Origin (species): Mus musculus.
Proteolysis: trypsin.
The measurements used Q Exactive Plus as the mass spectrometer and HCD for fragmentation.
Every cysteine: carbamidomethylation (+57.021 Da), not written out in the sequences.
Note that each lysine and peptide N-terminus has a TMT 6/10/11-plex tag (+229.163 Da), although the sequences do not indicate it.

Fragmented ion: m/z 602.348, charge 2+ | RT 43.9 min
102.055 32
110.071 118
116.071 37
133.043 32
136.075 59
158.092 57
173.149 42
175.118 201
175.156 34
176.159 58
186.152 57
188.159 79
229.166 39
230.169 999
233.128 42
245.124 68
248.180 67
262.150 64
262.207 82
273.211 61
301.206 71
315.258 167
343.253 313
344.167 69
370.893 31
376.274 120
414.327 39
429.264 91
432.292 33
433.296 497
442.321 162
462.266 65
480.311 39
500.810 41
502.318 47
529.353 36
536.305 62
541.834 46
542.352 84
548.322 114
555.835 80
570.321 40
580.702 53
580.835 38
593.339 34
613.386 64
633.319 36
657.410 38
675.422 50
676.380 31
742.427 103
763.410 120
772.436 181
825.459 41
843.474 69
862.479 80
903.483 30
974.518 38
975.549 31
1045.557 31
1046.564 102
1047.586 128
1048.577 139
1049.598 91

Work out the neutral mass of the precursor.
1202.681 Da = 2 × (m/z − 1.00728).

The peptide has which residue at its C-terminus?
Arginine (R)

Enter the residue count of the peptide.
Number of residues: 9.

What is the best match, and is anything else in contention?
AQLAETVSR (prob. 99%)

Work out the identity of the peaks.
102.055 -> Imm-E; 158.092 -> y1-NH3; 175.118 -> y1; 230.169 -> whole tag; 245.124 -> y2-NH3; 262.150 -> y2; 273.211 -> a1; 301.206 -> b1; 429.264 -> b2; 462.266 -> y4; 542.352 -> b3; 593.339 -> p-H2O++; 613.386 -> b4; 742.427 -> b5; 825.459 -> b6-H2O; 843.474 -> b6; 903.483 -> y8

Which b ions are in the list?
b1, b2, b3, b4, b5 and b6.

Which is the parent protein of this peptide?
Histone deacetylase complex subunit SAP30L (Sap30l, Q5SQF8), residues 136 to 144.

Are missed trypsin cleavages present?
Count: 0.